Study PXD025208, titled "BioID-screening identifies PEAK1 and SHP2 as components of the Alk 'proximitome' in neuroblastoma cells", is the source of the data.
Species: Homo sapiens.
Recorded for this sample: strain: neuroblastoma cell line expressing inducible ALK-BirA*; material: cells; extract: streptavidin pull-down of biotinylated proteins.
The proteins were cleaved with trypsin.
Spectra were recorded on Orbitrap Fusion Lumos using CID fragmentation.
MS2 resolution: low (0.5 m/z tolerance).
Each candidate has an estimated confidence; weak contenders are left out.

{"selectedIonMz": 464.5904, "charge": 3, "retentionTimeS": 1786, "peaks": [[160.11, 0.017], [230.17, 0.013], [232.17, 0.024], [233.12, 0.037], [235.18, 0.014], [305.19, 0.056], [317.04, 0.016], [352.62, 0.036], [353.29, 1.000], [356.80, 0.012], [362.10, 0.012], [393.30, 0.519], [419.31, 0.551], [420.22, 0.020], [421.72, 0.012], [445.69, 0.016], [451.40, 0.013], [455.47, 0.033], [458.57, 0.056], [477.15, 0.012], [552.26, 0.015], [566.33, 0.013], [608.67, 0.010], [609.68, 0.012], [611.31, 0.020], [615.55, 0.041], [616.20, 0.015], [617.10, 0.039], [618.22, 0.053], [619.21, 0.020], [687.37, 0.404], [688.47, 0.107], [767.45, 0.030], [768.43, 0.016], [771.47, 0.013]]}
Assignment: [+304.2071]-REDPISAGSR - 80%
Explained peaks: 353.29 (b3++), 687.37 (y7), 688.47 (y7 isotope)